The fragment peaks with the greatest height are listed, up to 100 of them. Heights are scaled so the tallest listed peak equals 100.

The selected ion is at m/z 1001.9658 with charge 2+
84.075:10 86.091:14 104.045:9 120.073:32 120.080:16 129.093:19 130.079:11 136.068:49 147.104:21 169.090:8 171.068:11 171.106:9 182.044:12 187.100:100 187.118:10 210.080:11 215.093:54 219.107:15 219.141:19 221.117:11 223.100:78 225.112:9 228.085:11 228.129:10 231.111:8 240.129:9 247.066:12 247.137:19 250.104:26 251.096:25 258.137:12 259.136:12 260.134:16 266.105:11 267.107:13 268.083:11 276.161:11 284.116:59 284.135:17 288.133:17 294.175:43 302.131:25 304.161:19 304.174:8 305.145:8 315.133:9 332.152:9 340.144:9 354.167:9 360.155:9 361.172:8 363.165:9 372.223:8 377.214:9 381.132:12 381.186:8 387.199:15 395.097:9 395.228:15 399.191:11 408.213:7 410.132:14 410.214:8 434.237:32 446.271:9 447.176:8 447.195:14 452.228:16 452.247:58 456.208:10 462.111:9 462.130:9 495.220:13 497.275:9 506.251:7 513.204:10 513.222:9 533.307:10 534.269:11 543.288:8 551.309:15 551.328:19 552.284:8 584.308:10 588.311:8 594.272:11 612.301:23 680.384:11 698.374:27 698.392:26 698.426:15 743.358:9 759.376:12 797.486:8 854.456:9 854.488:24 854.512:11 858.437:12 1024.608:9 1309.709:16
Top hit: DVSYMDS(ph)TGLGVFVGTFK
P(correct): 0.60
Alternative assignments: DVSYMDST(ph)GLGVFVGTFK - 0.30
The site of the modification is ambiguous.
From protein: Anti-sigma-B factor antagonist (rsbV, P17903)
Explained peaks for the first candidate:
y_2	294.175
y_3	395.228
y_4	452.247
y_5	551.328
y_6	698.392
y_8	854.488
b_3	302.131
y_3-H2O	377.214
y_4-H2O	434.237
y_5-H2O	533.307
y_6-H2O	680.384
b_4-H2O	447.195
immonium F	120.080

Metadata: The sample is from Bacillus subtilis. Sample details: extract: phosphopeptide enrichment. The protease here was trypsin. Analysis was carried out on TripleTOF 5600.